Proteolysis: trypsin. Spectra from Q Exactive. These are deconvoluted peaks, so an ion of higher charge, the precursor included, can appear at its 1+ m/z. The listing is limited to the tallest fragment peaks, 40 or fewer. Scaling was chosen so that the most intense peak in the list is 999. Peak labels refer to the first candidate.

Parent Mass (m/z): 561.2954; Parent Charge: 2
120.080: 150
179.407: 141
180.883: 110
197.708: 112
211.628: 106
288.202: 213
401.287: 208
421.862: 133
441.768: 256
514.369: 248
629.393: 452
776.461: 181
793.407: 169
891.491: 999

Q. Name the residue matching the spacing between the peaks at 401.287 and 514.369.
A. Gap 113.082: leucine or isoleucine (L/I), residue mass 113.084.

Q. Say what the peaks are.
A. 288.202 = y2 +IR | 401.287 = y3 +L | 514.369 = y4 +L | 629.393 = y5 +D | 776.461 = y6 +F | 891.491 = y7 +D | 120.080 = immonium F

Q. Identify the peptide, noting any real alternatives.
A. ETDFDLLIR (99%)

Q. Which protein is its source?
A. Metal ion-binding protein (At3g62010, F4IX22), residues 202 to 210; number of other genes with the same peptide: 1.

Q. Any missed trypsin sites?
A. Missed cleavages: none.